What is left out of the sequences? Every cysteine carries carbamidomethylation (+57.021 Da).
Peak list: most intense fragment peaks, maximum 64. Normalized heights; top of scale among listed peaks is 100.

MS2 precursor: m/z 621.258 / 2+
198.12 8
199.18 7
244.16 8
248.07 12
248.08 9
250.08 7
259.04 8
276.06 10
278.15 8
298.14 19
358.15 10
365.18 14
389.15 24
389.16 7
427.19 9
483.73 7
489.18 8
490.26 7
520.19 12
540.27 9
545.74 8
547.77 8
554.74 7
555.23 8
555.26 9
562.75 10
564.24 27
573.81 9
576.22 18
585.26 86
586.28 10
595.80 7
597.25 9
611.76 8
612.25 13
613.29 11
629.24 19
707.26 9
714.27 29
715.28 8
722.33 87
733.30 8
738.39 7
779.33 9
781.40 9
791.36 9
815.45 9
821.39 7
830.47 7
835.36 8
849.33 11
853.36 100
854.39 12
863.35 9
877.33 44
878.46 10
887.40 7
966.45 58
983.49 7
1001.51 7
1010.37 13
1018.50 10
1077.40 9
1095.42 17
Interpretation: DCIMHGYMSK
Probability correct: 0.99
Also possible: none in contention
Modifications: only the fixed ones; Calculated monoisotopic mass: 1240.5039 Da; Bonds covered: 6 of 9; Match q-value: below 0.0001; Taxon: Homo sapiens; Neutral mass: 1240.501 Da
Marked peaks: [(853.36, "y7"), (722.33, "y6"), (585.26, "y5"), (966.45, "y8"), (877.33, "b7"), (714.27, "b6"), (389.15, "b3"), (365.18, "y3"), (612.25, "prec-H2O(2+)"), (520.19, "b4"), (248.07, "a2"), (849.33, "a7"), (276.06, "b2"), (358.15, "int HGY"), (427.19, "y7(2+)"), (1077.40, "b9-H2O"), (835.36, "y7-H2O"), (555.23, "y9-NH3(2+)"), (554.74, "y9-H2O(2+)"), (483.73, "y8(2+)")]

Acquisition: Source organism: Homo sapiens. Experimental condition: material: esophagogastric junction tissue. Cleaved with trypsin. These spectra were measured on autoflex.